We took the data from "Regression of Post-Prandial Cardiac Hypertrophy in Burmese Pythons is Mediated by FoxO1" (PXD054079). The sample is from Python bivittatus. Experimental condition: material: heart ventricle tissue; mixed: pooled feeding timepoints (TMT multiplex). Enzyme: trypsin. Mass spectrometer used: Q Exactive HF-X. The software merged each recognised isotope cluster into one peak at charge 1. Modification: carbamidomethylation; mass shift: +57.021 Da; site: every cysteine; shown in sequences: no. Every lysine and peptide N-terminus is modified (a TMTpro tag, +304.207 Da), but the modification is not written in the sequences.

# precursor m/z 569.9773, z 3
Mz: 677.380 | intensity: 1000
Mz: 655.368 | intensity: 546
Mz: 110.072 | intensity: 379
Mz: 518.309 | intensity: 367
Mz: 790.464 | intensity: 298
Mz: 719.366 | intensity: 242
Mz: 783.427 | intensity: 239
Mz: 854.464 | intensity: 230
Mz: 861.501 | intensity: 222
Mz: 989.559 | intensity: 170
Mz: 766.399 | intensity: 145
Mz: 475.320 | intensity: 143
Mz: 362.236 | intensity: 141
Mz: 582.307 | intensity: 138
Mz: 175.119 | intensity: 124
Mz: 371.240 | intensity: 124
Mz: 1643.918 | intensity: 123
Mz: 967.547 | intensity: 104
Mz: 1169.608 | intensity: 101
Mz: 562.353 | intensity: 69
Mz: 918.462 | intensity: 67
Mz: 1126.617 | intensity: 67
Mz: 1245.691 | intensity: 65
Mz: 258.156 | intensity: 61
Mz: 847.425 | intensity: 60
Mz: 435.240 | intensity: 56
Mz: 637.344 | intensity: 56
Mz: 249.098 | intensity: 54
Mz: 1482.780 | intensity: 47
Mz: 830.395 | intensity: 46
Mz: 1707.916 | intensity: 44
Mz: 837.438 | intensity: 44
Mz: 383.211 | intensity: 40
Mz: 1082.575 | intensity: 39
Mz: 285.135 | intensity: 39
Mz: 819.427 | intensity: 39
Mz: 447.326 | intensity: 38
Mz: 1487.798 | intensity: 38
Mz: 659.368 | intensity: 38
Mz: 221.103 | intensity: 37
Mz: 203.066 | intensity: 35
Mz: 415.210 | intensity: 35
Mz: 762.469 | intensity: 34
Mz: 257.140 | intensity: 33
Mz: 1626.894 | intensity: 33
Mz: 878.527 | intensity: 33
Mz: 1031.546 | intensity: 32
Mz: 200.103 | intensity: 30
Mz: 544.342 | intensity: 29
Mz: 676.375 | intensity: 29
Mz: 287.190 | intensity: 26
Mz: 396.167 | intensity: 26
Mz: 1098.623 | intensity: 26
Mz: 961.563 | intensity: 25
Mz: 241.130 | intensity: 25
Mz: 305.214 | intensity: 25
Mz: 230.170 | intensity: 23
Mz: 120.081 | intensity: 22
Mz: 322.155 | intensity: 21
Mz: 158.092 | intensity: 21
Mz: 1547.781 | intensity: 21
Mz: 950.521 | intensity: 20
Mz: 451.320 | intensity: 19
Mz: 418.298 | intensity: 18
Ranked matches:
- GISDLAQHFLM[Oxidation]R (firm)
Mods: oxidation on M11
Monoisotopic mass: 1706.9099 Da
Precursor mass error: +0.1 ppm
Matched intensity: 86%
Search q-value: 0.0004
Residues the ladder does not order: none
Ion assignments: 110.072 is H immonium | 120.081 is F immonium | 158.092 is y1-NH3 | 175.119 is y1 | 200.103 is int AQ | 203.066 is int SD | 257.140 is int HF-CO | 258.156 is y2-CH4SO | 285.135 is int HF | 305.214 is intact tag | 322.155 is y2 | 362.236 is b1 | 371.240 is y3-CH4SO | 435.240 is y3 | 447.326 is a2 | 475.320 is b2 | 518.309 is y4-CH4SO | 544.342 is b3-H2O | 562.353 is b3 | 582.307 is y4 | 637.344 is b9++ | 655.368 is y5-CH4SO | 659.368 is b4-H2O | 677.380 is b4 | 719.366 is y5 | 762.469 is a5 | 783.427 is y6-CH4SO | 790.464 is b5 | 830.395 is y6-NH3 | 847.425 is y6 | 854.464 is precursor++ | 861.501 is b6 | 918.462 is y7 | 961.563 is a7 | 967.547 is y8-CH4SO | 989.559 is b7 | 1031.546 is y8 | 1082.575 is y9-CH4SO | 1098.623 is a8 | 1126.617 is b8 | 1169.608 is y10-CH4SO | 1707.916 is precursor